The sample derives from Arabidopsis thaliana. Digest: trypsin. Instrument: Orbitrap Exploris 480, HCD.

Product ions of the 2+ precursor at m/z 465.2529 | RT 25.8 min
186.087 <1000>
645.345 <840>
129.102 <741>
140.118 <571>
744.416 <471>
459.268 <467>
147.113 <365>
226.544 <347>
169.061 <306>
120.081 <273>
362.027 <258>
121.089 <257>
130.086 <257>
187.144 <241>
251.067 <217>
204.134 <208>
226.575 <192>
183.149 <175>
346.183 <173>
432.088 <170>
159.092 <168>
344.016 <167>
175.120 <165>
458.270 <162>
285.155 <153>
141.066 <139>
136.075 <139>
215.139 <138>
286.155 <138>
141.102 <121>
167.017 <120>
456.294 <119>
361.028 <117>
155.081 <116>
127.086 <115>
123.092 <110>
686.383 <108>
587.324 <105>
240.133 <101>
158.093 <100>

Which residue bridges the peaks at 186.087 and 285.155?
Gap 99.068: valine (V), residue mass 99.068.

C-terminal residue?
R = arginine.

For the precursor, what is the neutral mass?
928.491 Da, where the mass equals 2 times (m/z − 1.00728).

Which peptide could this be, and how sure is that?
GQVWINGR
Confidence: 99%

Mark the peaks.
{"158.093": "a2", "159.092": "imm(W)", "169.061": "b2-NH3", "175.120": "y1", "186.087": "b2", "285.155": "b3", "346.183": "y3", "459.268": "y4", "645.345": "y5", "744.416": "y6"}

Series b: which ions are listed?
b2 and b3.